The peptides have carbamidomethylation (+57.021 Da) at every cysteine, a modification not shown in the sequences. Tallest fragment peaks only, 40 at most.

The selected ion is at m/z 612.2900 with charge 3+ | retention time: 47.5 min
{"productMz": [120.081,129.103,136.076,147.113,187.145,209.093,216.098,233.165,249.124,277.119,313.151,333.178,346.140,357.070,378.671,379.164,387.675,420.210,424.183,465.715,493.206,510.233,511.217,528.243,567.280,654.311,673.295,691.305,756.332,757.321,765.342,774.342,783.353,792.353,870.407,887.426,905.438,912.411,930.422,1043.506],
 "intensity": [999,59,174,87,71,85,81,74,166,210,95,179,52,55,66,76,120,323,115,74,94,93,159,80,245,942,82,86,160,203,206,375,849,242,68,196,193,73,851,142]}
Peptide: QPSQSYTLFESFSGEK, 0.99
Elemental formula: C82H119N19O29
Calculated mass: 1833.8421 Da
Precursor error: +3.3 ppm
Explained intensity: 89%
Bonds covered: 11 of 15
Organism: Homo sapiens
Observed mass: 1833.848 Da
Order not fixed by the main ion series: Q1-S3, Q4-S5, G14-E15
Peak assignments:
| m/z | ion |
|---|---|
| 120.08 | immonium F |
| 129.10 | y1-H2O |
| 136.08 | immonium Y |
| 147.11 | y1 |
| 209.09 | b2-NH3 |
| 216.10 | internal SQ |
| 249.12 | internal FE-CO |
| 277.12 | internal FE |
| 313.15 | b3 |
| 333.18 | y3 |
| 379.16 | internal QSY |
| 420.21 | y4 |
| 424.18 | b4-NH3 |
| 465.72 | y8^2 |
| 510.23 | b5-H2O |
| 511.22 | b5-NH3 |
| 528.24 | b5 |
| 567.28 | y5 |
| 654.31 | y6 |
| 673.30 | b6-H2O |
| 691.31 | b6 |
| 765.34 | y7-H2O |
| 774.34 | b7-H2O |
| 783.35 | y7 |
| 792.35 | b7 |
| 887.43 | b8-H2O |
| 905.44 | b8 |
| 912.41 | y8-H2O |
| 930.42 | y8 |
| 1043.51 | y9 |

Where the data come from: The sample was obtained from Homo sapiens. Digestion was done with trypsin. Peptides were fragmented with HCD.